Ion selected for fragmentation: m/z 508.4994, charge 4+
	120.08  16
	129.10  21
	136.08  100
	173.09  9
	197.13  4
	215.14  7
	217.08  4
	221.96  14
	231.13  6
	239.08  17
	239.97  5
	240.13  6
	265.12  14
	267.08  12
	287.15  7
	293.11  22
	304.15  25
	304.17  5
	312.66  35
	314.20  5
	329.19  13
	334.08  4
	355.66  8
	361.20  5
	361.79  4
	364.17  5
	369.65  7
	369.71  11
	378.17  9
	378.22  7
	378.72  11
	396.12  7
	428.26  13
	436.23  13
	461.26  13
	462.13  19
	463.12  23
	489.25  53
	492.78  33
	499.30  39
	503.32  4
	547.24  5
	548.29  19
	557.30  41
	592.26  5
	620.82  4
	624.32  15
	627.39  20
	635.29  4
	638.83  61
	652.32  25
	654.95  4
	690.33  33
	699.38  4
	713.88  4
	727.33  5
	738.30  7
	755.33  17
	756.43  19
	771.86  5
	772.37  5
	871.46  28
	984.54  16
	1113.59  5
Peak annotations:
ion	m/z
imm. Y	136.08
y11++	638.83
b4	489.25
y10++	557.30
y5	499.30
y12++	690.33
y9++	492.78
y8	871.46
b5	652.32
internal YE	293.11
y6	627.39
y10-H2O++	548.29
y7	756.43
b6	755.33
internal YC-CO	239.08
y9	984.54
imm. F	120.08
a5	624.32
internal YE-CO	265.12
y4	428.26
y3	329.19
y8++	436.23
a4	461.26
internal YC	267.08
y7++	378.72
y7-H2O++	369.71
b6++	378.17
y2	173.09
b2-NH3	287.15
internal CYE	396.12
b6-NH3++	369.65
b6-NH3	738.30
a6	727.33
y13++ 13C	772.37
b3	361.20
y10	1113.59
y6++	314.20
b2	304.17
y13++	771.86
b5-NH3	635.29
First choice: FRGQYCYELDEKAVRPG
Confidence: near certain
Molecular formula: C90H135N25O27S | Mass error: +0.2 ppm | Explained intensity: 77% | Source protein: Vitronectin (VTN, P04004) | Residues: 175-191 | Taxon: Homo sapiens | Observed mass: 2029.968 Da | Residues whose order the peaks leave open: F1-R2, P16-G17

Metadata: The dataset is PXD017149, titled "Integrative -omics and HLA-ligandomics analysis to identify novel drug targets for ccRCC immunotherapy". This sample is of Homo sapiens origin. Experimental condition: material: tumor tissue; clinical group: clear cell renal cell carcinoma; extract: HLA class II peptides (Tü39 and L243 immunoprecipitation). The peptides went into the measurement without being digested by a protease. Acquisition: HCD on LTQ Orbitrap.